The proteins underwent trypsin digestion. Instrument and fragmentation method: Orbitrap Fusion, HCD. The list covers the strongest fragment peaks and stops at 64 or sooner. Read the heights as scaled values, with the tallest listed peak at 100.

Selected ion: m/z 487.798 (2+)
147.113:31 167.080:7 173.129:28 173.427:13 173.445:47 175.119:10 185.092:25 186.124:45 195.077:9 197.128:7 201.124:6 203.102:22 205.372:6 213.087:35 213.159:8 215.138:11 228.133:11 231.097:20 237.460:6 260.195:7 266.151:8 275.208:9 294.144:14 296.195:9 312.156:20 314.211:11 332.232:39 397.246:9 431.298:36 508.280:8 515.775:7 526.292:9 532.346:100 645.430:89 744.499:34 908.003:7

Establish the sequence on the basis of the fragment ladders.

A neutral mass of 973.581 Da follows from the precursor at m/z 487.798 with charge 2+.

Starting from water plus a proton (19.018), the y series reads from the C-terminus:
y1 147.113: +128.095 = K
y2 275.208: +128.095 = K
y3 332.232: +57.024 = G
y4 431.298: +99.066 = V
y5 532.346: +101.048 = T
y6 645.430: +113.084 = L/I
y7 744.499: +99.069 = V
Interval from the last y ion to the full peptide (MH+): 230.09 = maybe E + T, or M + V; order not shown

What the steps support is {230.09}VLTVGKK; they leave the rest open. Leu and Ile weigh the same, so both are written L.

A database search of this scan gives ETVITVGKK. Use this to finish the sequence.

ET accounts for the 230.09 gap (calc. 230.090).
Peptide mass: 973.581 Da (calculated).

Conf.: 0.99
Peak labels: {"147.113": "y1", "275.208": "y2", "332.232": "y3", "431.298": "y4", "532.346": "y5", "645.430": "y6", "744.499": "y7", "231.097": "b2", "314.211": "y6-H2O²⁺", "213.087": "b2-H2O", "312.156": "b3-H2O", "526.292": "b5-H2O", "203.102": "a2", "173.129": "int(TV-CO)", "186.124": "int(GK)", "197.128": "int(IT-H2O)", "201.124": "int(TV)", "213.159": "int(VI)", "215.138": "int(IT)"}